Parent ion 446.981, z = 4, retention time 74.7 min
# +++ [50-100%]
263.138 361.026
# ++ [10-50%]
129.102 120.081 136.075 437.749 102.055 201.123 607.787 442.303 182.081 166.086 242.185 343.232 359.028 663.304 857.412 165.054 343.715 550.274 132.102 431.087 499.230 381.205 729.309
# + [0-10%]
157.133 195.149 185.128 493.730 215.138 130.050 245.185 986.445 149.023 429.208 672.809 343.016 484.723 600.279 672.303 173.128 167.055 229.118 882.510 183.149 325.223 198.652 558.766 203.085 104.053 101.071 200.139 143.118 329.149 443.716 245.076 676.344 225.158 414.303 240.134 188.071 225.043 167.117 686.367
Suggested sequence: KLTVEDLEKERDFY
Confidence in the match: 99%
Elemental formula: C80H125N19O27
Calculated monoisotopic mass: 1783.8992 Da
Intensity explained: 39%
Backbone bonds with an ion: 11 of 13
From protein: Microtubule-associated protein RP/EB family member 1 (MAPRE1, Q15691)
Protein's organism: Homo sapiens
Observed mass: 1783.895 Da
Order not shown by the fragments: K1-L2, R11-D12
Peak identities:
102.055,imm E
120.081,imm F
136.075,imm Y
182.081,y1
225.158,b2-NH3
242.185,b2
325.223,b3-H2O
329.149,y2
343.232,b3
414.303,a4
429.208,y6^2+
442.303,b4
484.723,y7-H2O^2+
493.730,y7^2+
550.274,y8^2+
600.279,y4
607.787,y9^2+
663.304,y10-H2O^2+
672.303,y10^2+
672.809,y10^2+ isotope
686.367,b6
729.309,y5
857.412,y6
986.445,y7

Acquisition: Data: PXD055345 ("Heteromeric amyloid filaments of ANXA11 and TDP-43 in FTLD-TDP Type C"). The sample was prepared from Homo sapiens. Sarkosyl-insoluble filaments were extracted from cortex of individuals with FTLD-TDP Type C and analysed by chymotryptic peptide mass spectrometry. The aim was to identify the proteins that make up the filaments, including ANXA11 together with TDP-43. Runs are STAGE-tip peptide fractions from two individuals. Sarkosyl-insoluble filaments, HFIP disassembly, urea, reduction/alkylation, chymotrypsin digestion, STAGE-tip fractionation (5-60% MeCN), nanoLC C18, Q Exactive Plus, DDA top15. Recorded for this sample: material: prefrontal cortex, sarkosyl-insoluble filament extract; clinical group: FTLD-TDP type C; extract: sarkosyl-insoluble, chymotrypsin digest; fraction: 2. The protease used was chymotrypsin. Run on Q Exactive Plus, fragmented with HCD.